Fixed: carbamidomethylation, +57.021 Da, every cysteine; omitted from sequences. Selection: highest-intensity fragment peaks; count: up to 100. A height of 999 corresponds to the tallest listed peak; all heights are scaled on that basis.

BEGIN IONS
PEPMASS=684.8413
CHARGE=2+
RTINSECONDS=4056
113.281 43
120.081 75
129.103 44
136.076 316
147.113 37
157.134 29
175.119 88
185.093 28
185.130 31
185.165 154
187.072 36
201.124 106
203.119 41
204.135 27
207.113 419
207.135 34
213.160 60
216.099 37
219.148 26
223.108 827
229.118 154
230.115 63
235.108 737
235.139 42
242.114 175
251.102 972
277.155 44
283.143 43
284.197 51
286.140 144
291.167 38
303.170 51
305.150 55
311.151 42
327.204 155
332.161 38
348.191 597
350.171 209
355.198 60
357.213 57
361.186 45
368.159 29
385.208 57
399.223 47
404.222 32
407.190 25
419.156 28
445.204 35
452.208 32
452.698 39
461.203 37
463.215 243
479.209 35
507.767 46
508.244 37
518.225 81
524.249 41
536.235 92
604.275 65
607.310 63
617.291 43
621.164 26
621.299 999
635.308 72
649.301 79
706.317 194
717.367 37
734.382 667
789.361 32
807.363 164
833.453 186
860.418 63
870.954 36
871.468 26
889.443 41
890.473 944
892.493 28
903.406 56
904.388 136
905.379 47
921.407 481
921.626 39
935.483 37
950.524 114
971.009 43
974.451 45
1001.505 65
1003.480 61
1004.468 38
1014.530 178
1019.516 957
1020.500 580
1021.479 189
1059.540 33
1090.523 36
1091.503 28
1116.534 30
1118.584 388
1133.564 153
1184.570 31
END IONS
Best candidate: SYVEGVLPYGER
Estimated confidence: very high
PTMs: none | Calculated mass: 1367.6721 Da | Bonds covered: 9 of 11 | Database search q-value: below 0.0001 | Precursor neutral mass: 1367.668 Da
Explained peaks: imm Y (136.076), y1 (175.119), internal VL-CO (185.165), internal EG (187.072), internal VE-CO (201.124), internal VL (213.160), a2 (223.108), internal VE (229.118), b2 (251.102), internal VEG (286.140), b3-H2O (332.161), b3 (350.171), y3 (361.186), internal VEGV (385.208), internal EGVL (399.223), b4-H2O (461.203), b4 (479.209), a5 (508.244), b5-H2O (518.225), y4 (524.249), b5 (536.235), y5-NH3 (604.275), a6 (607.310), b6-H2O (617.291), y5 (621.299), b6 (635.308), y6 (734.382), y7 (833.453), y8 (890.473), y9-H2O (1001.505), y9 (1019.516), y10 (1118.584)

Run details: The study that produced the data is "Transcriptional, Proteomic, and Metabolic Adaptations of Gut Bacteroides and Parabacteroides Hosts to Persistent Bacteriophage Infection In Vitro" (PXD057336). Protease for the digest: trypsin. MS instrument: Orbitrap Exploris 480 | fragmentation: HCD.